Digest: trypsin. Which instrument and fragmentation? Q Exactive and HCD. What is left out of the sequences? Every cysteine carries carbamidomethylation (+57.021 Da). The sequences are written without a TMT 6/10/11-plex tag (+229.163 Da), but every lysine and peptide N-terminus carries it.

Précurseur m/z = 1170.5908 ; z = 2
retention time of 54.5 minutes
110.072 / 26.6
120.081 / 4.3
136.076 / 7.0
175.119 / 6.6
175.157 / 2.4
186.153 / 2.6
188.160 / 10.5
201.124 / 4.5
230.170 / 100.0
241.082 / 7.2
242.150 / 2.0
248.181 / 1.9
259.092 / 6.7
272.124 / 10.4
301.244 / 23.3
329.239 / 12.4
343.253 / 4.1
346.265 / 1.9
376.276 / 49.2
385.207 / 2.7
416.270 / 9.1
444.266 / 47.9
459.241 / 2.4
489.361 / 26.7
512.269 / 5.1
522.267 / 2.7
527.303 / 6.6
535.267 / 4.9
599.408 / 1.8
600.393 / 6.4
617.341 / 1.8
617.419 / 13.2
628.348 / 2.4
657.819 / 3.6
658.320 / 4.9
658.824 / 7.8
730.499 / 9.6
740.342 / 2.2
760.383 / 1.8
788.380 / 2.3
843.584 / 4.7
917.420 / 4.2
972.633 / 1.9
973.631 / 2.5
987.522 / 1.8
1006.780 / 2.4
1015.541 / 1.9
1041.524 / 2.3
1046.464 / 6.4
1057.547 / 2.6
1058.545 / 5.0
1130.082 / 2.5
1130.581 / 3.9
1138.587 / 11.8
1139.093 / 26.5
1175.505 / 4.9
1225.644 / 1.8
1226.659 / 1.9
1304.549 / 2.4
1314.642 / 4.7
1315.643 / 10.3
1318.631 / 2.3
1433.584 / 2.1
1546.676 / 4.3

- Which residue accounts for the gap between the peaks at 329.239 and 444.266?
  Here the gap is 115.027, a match for aspartate (D) with its residue mass of 115.027.

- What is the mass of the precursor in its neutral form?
  By the relation M = (m/z − 1.00728) × 2, M is 2339.167 Da.

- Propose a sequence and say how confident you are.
  VDM[+15.9949]TCEEEEELLQLK (99%)

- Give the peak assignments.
  376.276 y1 | 489.361 y2 | 617.419 y3 | 730.499 y4 | 843.584 y5 | 972.633 y6 | 329.239 b1 | 444.266 b2 | 599.408 y3-H2O | 600.393 y3-NH3 | 527.303 b3-CH4SO | 628.348 b4-CH4SO | 788.380 b5-CH4SO | 917.420 b6-CH4SO | 1046.464 b7-CH4SO | 1175.505 b8-CH4SO | 1304.549 b9-CH4SO | 1546.676 b11-CH4SO | 301.244 a1 | 416.270 a2 | 1138.587 prec-CH4SO++ | 230.170 whole tag | 1139.093 prec-CH4SO++ 13C

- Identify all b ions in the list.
  b1 and b2.

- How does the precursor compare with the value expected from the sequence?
  Expected m/z 1170.5894; deviation +1.2 ppm.

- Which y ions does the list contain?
  y1, y2, y3, y4, y5 and y6.